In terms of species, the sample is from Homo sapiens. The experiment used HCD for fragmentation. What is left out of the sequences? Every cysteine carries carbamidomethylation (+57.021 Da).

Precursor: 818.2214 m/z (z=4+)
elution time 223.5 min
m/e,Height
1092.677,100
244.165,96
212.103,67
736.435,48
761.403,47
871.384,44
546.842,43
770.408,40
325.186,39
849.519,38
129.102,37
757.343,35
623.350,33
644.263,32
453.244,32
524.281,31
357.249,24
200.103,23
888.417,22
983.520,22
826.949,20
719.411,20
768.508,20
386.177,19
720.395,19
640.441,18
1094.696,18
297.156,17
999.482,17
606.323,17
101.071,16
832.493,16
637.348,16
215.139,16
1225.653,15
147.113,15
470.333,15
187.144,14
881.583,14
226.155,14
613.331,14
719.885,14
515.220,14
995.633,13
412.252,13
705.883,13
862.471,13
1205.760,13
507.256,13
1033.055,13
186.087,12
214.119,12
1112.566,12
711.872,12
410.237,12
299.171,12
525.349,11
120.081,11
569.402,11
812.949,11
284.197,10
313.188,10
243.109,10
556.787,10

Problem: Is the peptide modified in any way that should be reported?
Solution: Modifications to report: none.

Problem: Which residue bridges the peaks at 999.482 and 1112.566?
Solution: Delta = 113.084; match: leucine or isoleucine (L/I) (residue mass 113.084).

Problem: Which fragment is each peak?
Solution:
147.113	y(1)+ +K
244.165	y(2)+ +P
357.249	y(3)+ +L
470.333	y(4)+ +L
569.402	y(5)+ +V
640.441	y(6)+ +A
881.583	y(8)+ +IQ
995.633	y(9)+ +N
1092.677	y(10)+ +P
546.842	y(10)++
1205.760	y(11)+ +L
386.177	b(3)+ +RND
515.220	b(4)+ +E
644.263	b(5)+ +E
757.343	b(6)+ +L
871.384	b(7)+ +N
999.482	b(8)+ +K
1112.566	b(9)+ +L
556.787	b(9)++
1225.653	b(10)+ +L
613.331	b(10)++
719.885	b(13)++ +GGV
770.408	b(14)++ +T
826.949	b(15)++ +I
862.471	b(16)++ +A
983.520	b(19)++ +QGG
1033.055	b(20)++ +V
129.102	y(1)-H2O+
226.155	y(2)-H2O+
761.403	b(14)-H2O++
186.087	internal-QG
187.144	internal-TI-CO
200.103	internal-AQ
212.103	internal-PN
214.119	internal-GGV
215.139	internal-TI
243.109	internal-QGG
284.197	internal-LLG
299.171	internal-QAV
313.188	internal-IAQ
325.186	internal-LPN
412.252	internal-IQAV
453.244	internal-PNIQ
524.281	internal-PNIQA
623.350	internal-PNIQAV
101.071	Q immonium

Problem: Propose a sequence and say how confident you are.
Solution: RNDEELNKLLGGVTIAQGGVLPNIQAVLLPK
Certainty: near certain

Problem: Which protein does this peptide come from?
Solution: Histone H2A type 1-A (H2AC1, Q96QV6), residues 89 to 119 (other genes whose proteins hold it: 2).

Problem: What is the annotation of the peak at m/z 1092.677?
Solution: The ion observed at m/z 1092.677 is y(10)+. It represents the last 10 residues (PNIQAVLLPK), charge 1+.

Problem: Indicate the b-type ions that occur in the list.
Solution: b3, b4, b5, b6, b7, b8, b9, b10, b13, b14, b15, b16, b19 and b20.